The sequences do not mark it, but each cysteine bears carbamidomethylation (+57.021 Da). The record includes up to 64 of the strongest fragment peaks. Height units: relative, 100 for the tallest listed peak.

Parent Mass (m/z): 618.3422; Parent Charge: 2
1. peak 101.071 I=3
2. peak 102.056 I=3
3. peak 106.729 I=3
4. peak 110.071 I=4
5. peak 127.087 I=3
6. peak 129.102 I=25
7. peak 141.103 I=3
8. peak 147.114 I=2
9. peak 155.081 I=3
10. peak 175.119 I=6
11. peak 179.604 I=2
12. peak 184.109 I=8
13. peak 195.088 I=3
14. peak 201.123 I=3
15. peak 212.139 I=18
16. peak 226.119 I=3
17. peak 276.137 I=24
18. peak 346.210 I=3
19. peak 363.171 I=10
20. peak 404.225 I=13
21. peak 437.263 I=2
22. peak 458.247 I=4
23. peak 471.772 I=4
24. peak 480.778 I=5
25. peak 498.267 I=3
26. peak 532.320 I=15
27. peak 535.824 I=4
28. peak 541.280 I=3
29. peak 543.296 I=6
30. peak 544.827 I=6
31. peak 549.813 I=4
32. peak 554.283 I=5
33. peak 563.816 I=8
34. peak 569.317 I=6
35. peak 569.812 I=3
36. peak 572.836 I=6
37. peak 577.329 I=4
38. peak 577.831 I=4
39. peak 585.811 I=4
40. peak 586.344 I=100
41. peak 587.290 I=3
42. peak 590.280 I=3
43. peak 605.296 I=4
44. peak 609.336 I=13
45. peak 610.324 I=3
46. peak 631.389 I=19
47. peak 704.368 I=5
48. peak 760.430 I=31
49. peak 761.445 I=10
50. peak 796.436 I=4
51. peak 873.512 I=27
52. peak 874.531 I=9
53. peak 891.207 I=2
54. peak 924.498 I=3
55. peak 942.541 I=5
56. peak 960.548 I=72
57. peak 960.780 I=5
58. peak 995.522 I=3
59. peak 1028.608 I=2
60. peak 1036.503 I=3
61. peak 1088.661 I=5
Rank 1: M[Oxidation]KSIEVKGTAR (99%)
Mods: oxidation on M1; Precursor mass error: -0.4 ppm; Cleavages seen: 8 of 10
Marked peaks:
  102.056 imm E
  175.119 y1
  201.123 int SI
  212.139 b2-CH4SO
  276.137 b2
  363.171 b3
  404.225 y4
  437.263 y8++
  458.247 b4-H2O
  471.772 y9-H2O++
  480.778 y9++
  532.320 y5
  535.824 y10-H2O++
  544.827 y10++
  586.344 precursor-CH4SO++
  587.290 b5-H2O
  605.296 b5
  609.336 precursor-H2O++
  631.389 y6
  704.368 b6
  760.430 y7
  873.512 y8
  942.541 y9-H2O
  960.548 y9

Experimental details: The digestion used trypsin. Instrument and fragmentation method: Orbitrap Exploris 480, HCD.